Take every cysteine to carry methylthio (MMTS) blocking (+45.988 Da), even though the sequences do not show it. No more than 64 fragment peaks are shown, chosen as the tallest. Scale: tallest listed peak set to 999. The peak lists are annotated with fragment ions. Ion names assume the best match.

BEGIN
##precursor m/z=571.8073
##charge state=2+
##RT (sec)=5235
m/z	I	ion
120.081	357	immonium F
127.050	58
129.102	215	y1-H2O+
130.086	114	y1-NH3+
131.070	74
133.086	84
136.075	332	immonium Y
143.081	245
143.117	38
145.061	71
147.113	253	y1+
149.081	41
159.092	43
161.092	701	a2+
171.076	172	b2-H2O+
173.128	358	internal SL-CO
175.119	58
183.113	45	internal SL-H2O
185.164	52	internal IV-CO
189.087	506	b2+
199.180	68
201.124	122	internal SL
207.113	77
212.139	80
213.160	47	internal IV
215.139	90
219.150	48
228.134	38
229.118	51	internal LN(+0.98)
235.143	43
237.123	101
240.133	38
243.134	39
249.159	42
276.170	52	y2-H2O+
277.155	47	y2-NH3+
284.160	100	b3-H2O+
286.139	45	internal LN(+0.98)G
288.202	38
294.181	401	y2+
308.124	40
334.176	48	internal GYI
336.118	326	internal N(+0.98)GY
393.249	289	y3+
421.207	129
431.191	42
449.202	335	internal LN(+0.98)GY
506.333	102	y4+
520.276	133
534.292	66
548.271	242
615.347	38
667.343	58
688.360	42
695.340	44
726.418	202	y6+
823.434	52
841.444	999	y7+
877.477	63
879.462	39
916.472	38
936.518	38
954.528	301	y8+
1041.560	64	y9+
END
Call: TSLN(+0.98)GYIVFK
Reliability: 0.99
Modified residues: deamidation on N4
Precursor mass error: -1.6 ppm
Explained intensity: 73%
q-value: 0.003
Order taken from the database: G5-Y6

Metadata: Source species: Marchantia polymorpha. Proteolytic enzyme: trypsin. Instrument and fragmentation method: Orbitrap Exploris 480, HCD.